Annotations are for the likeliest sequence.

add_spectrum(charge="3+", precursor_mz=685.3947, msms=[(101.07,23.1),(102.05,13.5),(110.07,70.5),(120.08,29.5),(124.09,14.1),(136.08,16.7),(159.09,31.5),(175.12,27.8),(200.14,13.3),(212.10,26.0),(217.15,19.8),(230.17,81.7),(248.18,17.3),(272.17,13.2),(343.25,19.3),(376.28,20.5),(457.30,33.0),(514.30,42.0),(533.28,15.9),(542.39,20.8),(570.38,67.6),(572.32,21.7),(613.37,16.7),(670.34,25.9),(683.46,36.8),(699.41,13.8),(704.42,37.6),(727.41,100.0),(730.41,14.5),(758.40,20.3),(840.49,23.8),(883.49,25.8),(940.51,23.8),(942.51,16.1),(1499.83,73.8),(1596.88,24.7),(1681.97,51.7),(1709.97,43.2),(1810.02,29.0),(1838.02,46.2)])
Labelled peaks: y2 +VV = 217.15 | b1 +[TMT6plex]-I = 343.25 | b2 +N = 457.30 | b3 +I = 570.38 | b4 +I = 683.46 | b11 = 1499.83 | b12 +P = 1596.88 | b13 +L = 1709.97 | b14 +Q = 1838.02 | a3 = 542.39 | a13 = 1681.97 | a14 = 1810.02 | imm. Q = 101.07 | imm. E = 102.05 | cleaved tag = 230.17
Top candidate: [TMT6plex]-INIILSETDRDPLQVV
Probability correct: 99%
Calculated mass: 2053.1622 Da
Mass error: +0.0 ppm
Taxon: Homo sapiens
Observed mass: 2053.162 Da

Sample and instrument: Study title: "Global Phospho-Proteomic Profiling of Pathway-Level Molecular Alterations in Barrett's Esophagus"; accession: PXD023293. Sample source (organism): Homo sapiens. Conditions of this sample: material: esophageal biopsy; multiplexed: Barrett's esophagus, paired adjacent normal and non-Barrett's control biopsies. Proteolysis was carried out with trypsin. Note that the instrument was Q Exactive HF-X. Note that fragments of known charge are reported as if singly charged.